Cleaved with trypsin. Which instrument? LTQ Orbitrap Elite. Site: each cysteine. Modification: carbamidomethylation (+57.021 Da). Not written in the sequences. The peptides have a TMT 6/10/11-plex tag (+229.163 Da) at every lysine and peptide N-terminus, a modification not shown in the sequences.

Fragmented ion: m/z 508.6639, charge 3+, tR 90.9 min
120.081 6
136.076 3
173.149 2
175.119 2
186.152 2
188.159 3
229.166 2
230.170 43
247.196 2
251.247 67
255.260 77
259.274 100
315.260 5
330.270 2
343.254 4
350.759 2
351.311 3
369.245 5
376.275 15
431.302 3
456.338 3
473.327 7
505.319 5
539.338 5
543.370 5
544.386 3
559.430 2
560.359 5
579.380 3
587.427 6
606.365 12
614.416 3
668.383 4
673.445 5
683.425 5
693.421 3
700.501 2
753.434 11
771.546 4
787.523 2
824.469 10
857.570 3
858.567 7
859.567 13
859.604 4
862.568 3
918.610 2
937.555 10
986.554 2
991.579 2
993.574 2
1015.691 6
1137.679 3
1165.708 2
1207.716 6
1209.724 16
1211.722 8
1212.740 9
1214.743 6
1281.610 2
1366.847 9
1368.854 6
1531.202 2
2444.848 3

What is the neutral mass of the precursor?
(m/z − 1.00728) × 3 = 1522.970 Da.

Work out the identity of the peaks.
| m/z | ion |
|---|---|
| 376.275 | y1 +K |
| 505.319 | y2 +E |
| 606.365 | y3 +T |
| 753.434 | y4 +F |
| 824.469 | y5 +A |
| 937.555 | y6 +L |
| 587.427 | b1 +K |
| 350.759 | b2++ +L |
| 771.546 | b3 +A |
| 918.610 | b4 +F |
| 559.430 | a1 |
| 120.081 | imm(F) |
| 230.170 | intact tag |

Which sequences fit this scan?
KLAFTEK
Probability correct: 99%

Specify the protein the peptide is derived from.
Sulfhydryl light chain (MGAL_10B031769, A0A8B6CFE5), residues 76 to 82.